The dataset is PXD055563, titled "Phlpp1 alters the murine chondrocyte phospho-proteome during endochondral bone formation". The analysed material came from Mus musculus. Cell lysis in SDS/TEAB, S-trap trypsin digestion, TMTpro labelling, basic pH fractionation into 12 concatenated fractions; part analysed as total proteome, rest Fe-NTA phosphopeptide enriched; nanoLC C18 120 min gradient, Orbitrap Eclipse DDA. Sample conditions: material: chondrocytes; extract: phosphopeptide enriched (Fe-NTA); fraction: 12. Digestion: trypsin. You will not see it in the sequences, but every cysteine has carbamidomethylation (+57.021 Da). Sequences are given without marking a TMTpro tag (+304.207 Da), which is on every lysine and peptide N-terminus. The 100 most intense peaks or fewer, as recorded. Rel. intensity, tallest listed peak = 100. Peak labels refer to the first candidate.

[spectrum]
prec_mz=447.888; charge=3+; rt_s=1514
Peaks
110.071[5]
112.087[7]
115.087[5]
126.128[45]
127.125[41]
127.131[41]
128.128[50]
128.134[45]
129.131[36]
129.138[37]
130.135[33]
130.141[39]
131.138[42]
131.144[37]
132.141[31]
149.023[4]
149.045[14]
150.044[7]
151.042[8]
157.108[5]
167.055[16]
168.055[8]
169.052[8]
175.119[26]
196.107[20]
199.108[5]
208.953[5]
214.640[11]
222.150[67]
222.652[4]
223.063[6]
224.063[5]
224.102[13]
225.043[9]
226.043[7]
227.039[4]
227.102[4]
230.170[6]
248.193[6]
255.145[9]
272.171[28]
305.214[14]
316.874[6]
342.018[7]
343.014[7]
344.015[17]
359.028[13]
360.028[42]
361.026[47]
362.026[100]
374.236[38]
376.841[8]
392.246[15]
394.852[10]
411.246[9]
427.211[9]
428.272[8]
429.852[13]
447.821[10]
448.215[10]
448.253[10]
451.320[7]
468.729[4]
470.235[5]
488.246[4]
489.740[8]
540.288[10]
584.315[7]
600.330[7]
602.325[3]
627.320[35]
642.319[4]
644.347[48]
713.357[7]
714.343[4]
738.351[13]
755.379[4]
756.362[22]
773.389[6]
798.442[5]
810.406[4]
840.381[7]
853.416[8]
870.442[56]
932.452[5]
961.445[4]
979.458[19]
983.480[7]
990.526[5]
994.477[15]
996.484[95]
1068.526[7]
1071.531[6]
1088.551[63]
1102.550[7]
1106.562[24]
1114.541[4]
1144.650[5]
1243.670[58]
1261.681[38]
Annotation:
* 175.119 = y1
* 272.171 = y2
* 428.272 = y3
* 214.640 = y3^2
* 644.347 = y5
* 773.389 = y6
* 870.442 = y7
* 157.108 = y1-18
* 255.145 = y2-17
* 411.246 = y3-17
* 540.288 = y4-17
* 627.320 = y5-17
* 755.379 = y6-18
* 756.362 = y6-17
* 853.416 = y7-17
* 427.211 = y7-17^2
* 600.330 = b3-98
* 470.235 = int. SERP
* 112.087 = Imm-R-17
* 305.214 = tag ion
* 126.128 = tag reporter
* 127.125 = tag reporter
* 127.131 = tag reporter
* 128.128 = tag reporter
* 128.134 = tag reporter
* 129.131 = tag reporter
* 129.138 = tag reporter
* 130.135 = tag reporter
* 130.141 = tag reporter
* 131.138 = tag reporter
* 131.144 = tag reporter
* 132.141 = tag reporter
ID: S[+79.9663]PESERPR
Est. probability: 0.99
Mods: phosphorylation on S1; Elemental formula: C46[13C]7H90N15[15N]2O21P; Monoisotopic mass: 1340.6410 Da; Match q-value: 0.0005; Species: Mus musculus; Residues whose order the peaks leave open: S4-E5